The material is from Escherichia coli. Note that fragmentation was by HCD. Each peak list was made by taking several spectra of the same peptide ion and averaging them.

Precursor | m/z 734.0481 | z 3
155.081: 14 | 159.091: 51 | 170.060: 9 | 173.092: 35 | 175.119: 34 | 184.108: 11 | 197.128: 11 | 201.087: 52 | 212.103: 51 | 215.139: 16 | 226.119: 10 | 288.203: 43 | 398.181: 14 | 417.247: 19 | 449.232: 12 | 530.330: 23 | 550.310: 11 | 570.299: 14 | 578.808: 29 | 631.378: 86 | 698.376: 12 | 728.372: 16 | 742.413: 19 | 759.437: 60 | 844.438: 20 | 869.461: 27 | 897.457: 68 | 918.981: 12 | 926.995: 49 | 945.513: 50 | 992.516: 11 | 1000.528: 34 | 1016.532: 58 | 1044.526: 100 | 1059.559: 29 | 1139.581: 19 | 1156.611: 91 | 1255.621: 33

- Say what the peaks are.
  {"immonium W": 159.091, "a2": 173.092, "y1": 175.119, "int(PN-CO)": 184.108, "int(TL-H2O)": 197.128, "b2": 201.087, "int(PN)": 212.103, "int(TL)": 215.139, "int(PQ)": 226.119, "y2": 288.203, "int(PNW)": 398.181, "y3": 417.247, "b8 2+": 449.232, "y4": 530.330, "int(PRPQA)": 550.310, "y9-NH3 2+": 570.299, "y9 2+": 578.808, "y5": 631.378, "p-NH3 3+": 728.372, "y6-NH3": 742.413, "y6": 759.437, "y14-H2O 2+": 869.461, "b8": 897.457, "y15 2+": 926.995, "y7": 945.513, "y16 2+": 1000.528, "a9": 1016.532, "b9": 1044.526, "y8": 1059.559, "y9-NH3": 1139.581, "y9": 1156.611, "b11": 1255.621}

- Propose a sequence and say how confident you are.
  AEFPRPQAFPNWQTLELR
ID confidence: 99%